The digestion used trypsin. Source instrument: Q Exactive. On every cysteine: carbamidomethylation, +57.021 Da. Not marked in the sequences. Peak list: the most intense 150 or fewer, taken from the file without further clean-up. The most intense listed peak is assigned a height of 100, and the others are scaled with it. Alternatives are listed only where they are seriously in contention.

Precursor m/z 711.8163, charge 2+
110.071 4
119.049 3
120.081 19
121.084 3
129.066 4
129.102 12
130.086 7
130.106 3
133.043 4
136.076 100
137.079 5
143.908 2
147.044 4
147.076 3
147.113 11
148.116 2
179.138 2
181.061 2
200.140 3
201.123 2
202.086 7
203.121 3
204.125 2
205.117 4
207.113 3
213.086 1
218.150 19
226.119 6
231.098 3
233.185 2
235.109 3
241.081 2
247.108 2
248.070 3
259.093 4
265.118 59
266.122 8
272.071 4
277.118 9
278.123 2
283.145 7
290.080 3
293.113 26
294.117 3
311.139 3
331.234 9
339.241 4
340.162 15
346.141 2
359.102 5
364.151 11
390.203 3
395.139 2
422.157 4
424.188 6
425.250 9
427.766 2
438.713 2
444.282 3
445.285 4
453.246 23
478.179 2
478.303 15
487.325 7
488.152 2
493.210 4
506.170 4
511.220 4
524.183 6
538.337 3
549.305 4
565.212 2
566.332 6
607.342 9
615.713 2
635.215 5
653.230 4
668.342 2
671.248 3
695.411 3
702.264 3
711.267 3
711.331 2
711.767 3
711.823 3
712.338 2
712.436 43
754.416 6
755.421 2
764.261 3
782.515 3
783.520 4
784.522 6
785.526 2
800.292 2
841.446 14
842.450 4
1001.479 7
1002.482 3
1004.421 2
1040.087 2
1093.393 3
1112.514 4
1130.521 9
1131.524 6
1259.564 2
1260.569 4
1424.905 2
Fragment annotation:
| m/z | ion |
|---|---|
| 147.11 | y1 +K |
| 218.15 | y2 +A |
| 331.23 | y3 +I |
| 478.30 | y4 +F |
| 607.34 | y5 +E |
| 754.42 | y6 +F |
| 841.45 | y7 +S |
| 1001.48 | y8 +C |
| 1130.52 | y9 +E |
| 1259.56 | y10 +E |
| 293.11 | b2 +YE |
| 422.16 | b3 +E |
| 129.10 | y1-H2O |
| 130.09 | y1-NH3 |
| 200.14 | y2-H2O |
| 201.12 | y2-NH3 |
| 1112.51 | y9-H2O |
| 265.12 | a2 |
| 207.11 | internal SF-CO |
| 231.10 | internal EE-CO |
| 235.11 | internal SF |
| 241.08 | internal EE-H2O |
| 248.07 | internal CS |
| 259.09 | internal EE |
| 272.07 | internal EC-H2O |
| 277.12 | internal FE |
| 290.08 | internal EC |
| 346.14 | internal SFE-H2O |
| 364.15 | internal SFE |
| 390.20 | internal EFI |
| 395.14 | internal CSF |
| 424.19 | internal FEF |
| 511.22 | internal SFEF |
| 524.18 | internal ECSF |
| 120.08 | immonium F |
| 133.04 | immonium C(cam) |
| 136.08 | immonium Y |
| 121.08 | immonium F isotope |
| 130.11 | y1-H2O isotope |
| 137.08 | immonium Y isotope |
| 148.12 | y1 isotope |
| 266.12 | a2 isotope |
| 278.12 | internal FE isotope |
| 294.12 | b2 isotope |
| 755.42 | y6 isotope |
| 842.45 | y7 isotope |
| 1002.48 | y8 isotope |
| 1131.52 | y9 isotope |
| 1260.57 | y10 isotope |
Sequence: YEECSFEFIAK
Confidence: near certain, 99%
Modified residues: only the fixed ones | Error: +0.5 ppm | Bond coverage: 10 of 10